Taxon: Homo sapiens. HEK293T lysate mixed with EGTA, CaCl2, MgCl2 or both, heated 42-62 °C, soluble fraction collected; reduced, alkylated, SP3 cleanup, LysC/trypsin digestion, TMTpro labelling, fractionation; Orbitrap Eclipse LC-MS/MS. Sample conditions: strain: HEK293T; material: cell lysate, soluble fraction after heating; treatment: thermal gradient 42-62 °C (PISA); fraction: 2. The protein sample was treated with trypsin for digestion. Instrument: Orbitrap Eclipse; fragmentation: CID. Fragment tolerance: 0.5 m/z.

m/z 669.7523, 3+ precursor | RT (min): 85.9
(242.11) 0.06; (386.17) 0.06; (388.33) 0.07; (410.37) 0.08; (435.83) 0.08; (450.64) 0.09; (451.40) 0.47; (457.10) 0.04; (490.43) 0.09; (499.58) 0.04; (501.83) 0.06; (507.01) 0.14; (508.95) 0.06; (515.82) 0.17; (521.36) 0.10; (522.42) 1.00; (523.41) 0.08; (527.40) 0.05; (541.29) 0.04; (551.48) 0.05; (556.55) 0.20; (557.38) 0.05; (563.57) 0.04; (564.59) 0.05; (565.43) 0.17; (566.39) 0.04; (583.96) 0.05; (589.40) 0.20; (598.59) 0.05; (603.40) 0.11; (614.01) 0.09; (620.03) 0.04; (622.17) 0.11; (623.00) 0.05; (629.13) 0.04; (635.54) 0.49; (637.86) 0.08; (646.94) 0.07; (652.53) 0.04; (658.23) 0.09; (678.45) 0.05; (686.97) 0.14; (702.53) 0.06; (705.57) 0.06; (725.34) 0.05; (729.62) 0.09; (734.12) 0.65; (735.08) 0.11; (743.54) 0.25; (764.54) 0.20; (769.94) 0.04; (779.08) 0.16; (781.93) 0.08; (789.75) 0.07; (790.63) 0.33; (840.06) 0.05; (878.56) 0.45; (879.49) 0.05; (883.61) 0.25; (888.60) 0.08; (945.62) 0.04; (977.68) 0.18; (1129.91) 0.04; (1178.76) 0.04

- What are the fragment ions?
  - 451.40: y1
- 522.42: y2
- 635.54: y3
- 764.54: y4
- 878.56: y5
- 977.68: y6
- 705.57: y7^2+
- 734.12: y8^2+
- 790.63: y9^2+
- 840.06: y10^2+
- 883.61: y11^2+
- 589.40: y11^3+
- 242.11: b2
- 541.29: b5
- 515.82: b7^2+
- 1129.91: b8
- 565.43: b8^2+
- 686.97: b10^2+
- 743.54: b11^2+
- 779.08: b12^2+
- 410.37: b4-H2O
- 507.01: b7-H2O^2+
- 556.55: b8-H2O^2+
- 879.49: y5 isotope

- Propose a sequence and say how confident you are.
  #1 LQSVLGK(tmtpro)VNEIAK(tmtpro)	secure

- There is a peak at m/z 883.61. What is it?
  mz=883.61; ion=y11^2+; description=the last 11 residues (SVLGKVNEIAK), charge 2+

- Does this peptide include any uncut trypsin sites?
  n = 1; after K7.